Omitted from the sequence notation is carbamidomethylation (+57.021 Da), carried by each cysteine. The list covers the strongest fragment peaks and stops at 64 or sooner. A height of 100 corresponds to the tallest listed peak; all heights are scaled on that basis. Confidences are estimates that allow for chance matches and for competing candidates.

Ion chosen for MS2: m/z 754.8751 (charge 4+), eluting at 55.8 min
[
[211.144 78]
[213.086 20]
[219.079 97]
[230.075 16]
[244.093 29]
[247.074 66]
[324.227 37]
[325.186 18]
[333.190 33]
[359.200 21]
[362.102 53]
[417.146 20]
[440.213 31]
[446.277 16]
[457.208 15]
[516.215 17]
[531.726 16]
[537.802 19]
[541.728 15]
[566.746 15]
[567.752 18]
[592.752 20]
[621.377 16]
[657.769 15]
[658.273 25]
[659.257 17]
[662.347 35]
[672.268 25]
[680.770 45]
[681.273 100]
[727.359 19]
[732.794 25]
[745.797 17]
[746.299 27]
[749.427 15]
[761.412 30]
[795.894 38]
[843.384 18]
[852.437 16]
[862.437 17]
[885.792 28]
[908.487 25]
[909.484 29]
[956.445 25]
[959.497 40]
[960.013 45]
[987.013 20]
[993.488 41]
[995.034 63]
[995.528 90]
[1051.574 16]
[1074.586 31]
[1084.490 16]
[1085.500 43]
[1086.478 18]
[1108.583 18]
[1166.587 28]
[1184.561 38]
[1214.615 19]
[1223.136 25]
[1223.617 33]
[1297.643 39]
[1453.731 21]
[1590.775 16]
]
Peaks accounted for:
- y2 +WK, 333.190
- y3 +L, 446.277
- y5 +SE, 662.347
- y6 +V, 761.412
- y7 +F, 908.487
- y12, 1453.731
- y12^2+, 727.359
- y13 +H, 1590.775
- y13^2+, 795.894
- y14^2+ +L, 852.437
- y16^2+ +TL, 959.497
- y17^2+ +A, 995.034
- y18^2+ +I, 1051.574
- y19^2+ +N, 1108.583
- y21^2+ +ND, 1223.136
- y23^3+ +PL, 885.792
- b2 +N[Deamidated]M, 247.074
- b3 +D, 362.102
- y21-NH3^2+, 1214.615
- a2, 219.079
- internal PLN, 325.186
- internal DPLN, 440.213
- internal MDPL, 457.208
- y7 13C, 909.484
- y17^2+ 13C, 995.528
Sequence: N[Deamidated]MDPLNDNIATLLHQSSDKFVSELWK (90%)
Modified residues: deamidation on N1; Cleavages seen: 15 of 25; Protein's organism: Homo sapiens; Precursor neutral mass: 3015.471 Da; Residues whose order the peaks leave open: N1-M2, P4-L5, N6-D7, T11-L12, Q15-K19, S22-E23, W25-K26

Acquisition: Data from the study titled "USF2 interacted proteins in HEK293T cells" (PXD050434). The material is from Homo sapiens. Experimental condition: strain: HEK293T; material: cells; genotype: overexpression of GFP-USF2; treatment: GFP-Trap pull-down (bait GFP-USF2); extract: GFP-Trap eluate. Peptides were produced with trypsin as the protease. The measurements used Orbitrap Exploris 240 as the mass spectrometer and HCD for fragmentation.